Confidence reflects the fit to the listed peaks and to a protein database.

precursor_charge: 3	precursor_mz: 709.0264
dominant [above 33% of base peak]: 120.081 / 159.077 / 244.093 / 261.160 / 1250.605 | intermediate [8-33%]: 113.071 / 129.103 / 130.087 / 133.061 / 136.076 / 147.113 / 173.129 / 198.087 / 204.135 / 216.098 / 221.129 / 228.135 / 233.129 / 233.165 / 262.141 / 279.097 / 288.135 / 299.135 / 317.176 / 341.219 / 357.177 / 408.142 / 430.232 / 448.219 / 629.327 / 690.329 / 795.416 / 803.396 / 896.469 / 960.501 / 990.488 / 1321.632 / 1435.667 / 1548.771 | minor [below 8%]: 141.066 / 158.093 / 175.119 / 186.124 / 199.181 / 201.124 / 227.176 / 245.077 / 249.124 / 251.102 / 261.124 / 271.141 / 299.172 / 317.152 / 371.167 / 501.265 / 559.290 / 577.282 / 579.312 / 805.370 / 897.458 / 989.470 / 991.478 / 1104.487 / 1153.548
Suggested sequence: TGGTFLLNAPYGKDEIWDK
Estimated confidence: 0.99
PTMs: none
Formula: C98H145N23O30
Precursor mass error: +2.2 ppm
Bond coverage: 13 of 18
Order not shown by the fragments: T1-G2, F5-L6, G12-K13, D14-I16
Peak identities:
y1	147.113
y2	262.141
y3	448.219
y6	805.370
y8	990.488
y9	1153.548
y9 2+	577.282
y10	1250.605
y11	1321.632
y12	1435.667
y13	1548.771
b2	159.077
b3	216.098
b4	317.152
y1-H2O	129.103
y1-NH3	130.087
b2-H2O	141.066
b3-H2O	198.087
b4-H2O	299.135
b6-H2O	559.290
int. GK	186.124
int. LL-CO	199.181
int. TF-CO	221.129
int. LL	227.176
int. LN	228.135
int. PY-CO	233.129
int. FL-CO	233.165
int. DE	245.077
int. TF	249.124
int. PY	261.124
int. FL	261.160
int. LNA	299.172
int. LLN	341.219
Imm-F	120.081
Imm-Y	136.076

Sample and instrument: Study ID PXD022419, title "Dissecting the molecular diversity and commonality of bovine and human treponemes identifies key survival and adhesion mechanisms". The sample: organism: Treponema pedis; material: cell pellet. Peptides were produced with trypsin as the protease. The mass spectrometer was Q Exactive.